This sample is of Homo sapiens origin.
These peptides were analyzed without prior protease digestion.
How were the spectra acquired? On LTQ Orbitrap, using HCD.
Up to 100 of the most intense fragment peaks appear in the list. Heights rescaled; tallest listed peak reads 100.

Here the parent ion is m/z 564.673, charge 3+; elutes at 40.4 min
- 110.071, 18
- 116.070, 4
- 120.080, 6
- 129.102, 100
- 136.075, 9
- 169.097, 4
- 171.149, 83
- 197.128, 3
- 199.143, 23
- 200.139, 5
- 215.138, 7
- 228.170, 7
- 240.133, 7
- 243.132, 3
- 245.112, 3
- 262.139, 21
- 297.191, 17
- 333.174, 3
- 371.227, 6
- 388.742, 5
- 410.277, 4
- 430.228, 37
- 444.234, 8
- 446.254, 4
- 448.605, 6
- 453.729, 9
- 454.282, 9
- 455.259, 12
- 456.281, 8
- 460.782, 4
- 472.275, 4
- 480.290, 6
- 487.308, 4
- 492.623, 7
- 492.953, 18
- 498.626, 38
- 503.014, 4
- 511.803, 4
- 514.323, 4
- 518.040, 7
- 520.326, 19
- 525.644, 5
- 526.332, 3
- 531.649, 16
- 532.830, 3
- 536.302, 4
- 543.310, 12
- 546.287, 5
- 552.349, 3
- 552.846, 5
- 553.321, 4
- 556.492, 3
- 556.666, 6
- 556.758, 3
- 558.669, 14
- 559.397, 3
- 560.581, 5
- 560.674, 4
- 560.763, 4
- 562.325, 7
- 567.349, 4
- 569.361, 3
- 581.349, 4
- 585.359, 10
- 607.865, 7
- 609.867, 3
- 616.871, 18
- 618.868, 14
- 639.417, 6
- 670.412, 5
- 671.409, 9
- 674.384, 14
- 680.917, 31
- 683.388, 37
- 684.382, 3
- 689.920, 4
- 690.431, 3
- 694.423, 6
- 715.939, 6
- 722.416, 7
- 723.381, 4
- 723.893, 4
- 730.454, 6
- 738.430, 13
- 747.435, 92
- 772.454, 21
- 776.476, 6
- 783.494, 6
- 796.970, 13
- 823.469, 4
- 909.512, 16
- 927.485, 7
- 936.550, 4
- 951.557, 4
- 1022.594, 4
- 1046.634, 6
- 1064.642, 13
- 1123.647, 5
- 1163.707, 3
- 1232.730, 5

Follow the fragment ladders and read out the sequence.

With m/z 564.673 and charge 3+, the precursor has a neutral mass of 1690.997 Da.

Reading from the C-terminal end, the y series starts at water plus a proton (19.018):
y2 262.139: +243.121 = a gap, perhaps D + K, or R + S
y3 333.174: +71.035 = A
y4 430.228: +97.054 = P
y5 543.310: +113.082 = L/I
y6 671.409: +128.099 = K
y7 772.454: +101.045 = T
y8 909.512: +137.058 = H
y9 1022.594: +113.082 = L/I
y10 1123.647: +101.053 = T
The whole peptide (MH+) lies 568.36 above the last y ion, matching unidentified residues

The b-ion series, read from the N-terminus, with a start of 1.007 (one proton):
b2 199.143: +198.136 = a mass that would fit V + V
b4 456.281: +257.138 = a gap, perhaps E + K, or R + T
b5 569.361: +113.080 = L/I
b6 670.412: +101.051 = T
b7 783.494: +113.082 = L/I

Putting the steps together: [gap 198.136][gap 257.138]LTLHTKLPA[gap 243.121]. This is not a full sequence. I and L are not distinguished.

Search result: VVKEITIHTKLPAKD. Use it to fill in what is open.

- VV: calculated 198.137, observed 198.136
- KE: calculated 257.138, observed 257.138
- KD: calculated 243.122, observed 243.121
Total: 1690.998 Da calculated, 1690.997 Da from the precursor.

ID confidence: confident
Peak identities: 262.139 (y(2) +KD) | 333.174 (y(3) +A) | 430.228 (y(4) +P) | 543.310 (y(5) +L) | 671.409 (y(6) +K) | 772.454 (y(7) +T) | 909.512 (y(8) +H) | 455.259 (y(8)++) | 1022.594 (y(9) +I) | 511.803 (y(9)++) | 1123.647 (y(10) +T) | 562.325 (y(10)++) | 618.868 (y(11)++ +I) | 683.388 (y(12)++ +E) | 747.435 (y(13)++ +K) | 498.626 (y(13)+++) | 796.970 (y(14)++ +V) | 531.649 (y(14)+++) | 199.143 (b(2) +VV) | 456.281 (b(4) +KE) | 569.361 (b(5) +I) | 670.412 (b(6) +T) | 783.494 (b(7) +I) | 460.782 (b(8)++ +H) | 715.939 (b(13)++) | 245.112 (y(2)-NH3) | 446.254 (y(8)-H2O++) | 553.321 (y(10)-H2O++) | 609.867 (y(11)-H2O++) | 674.384 (y(12)-H2O++) | 738.430 (y(13)-H2O++) | 171.149 (a(2)) | 558.669 (p-H2O+++) | 169.097 (internal PA) | 197.128 (internal IT-H2O) | 200.139 (internal AK) | 215.138 (internal IT) | 228.170 (internal VK) | 243.132 (internal EI) | 297.191 (internal PAK) | 371.227 (internal KEI) | 410.277 (internal KLPA) | 472.275 (internal KEIT) | 480.290 (internal IHTK) | 110.071 (imm. H)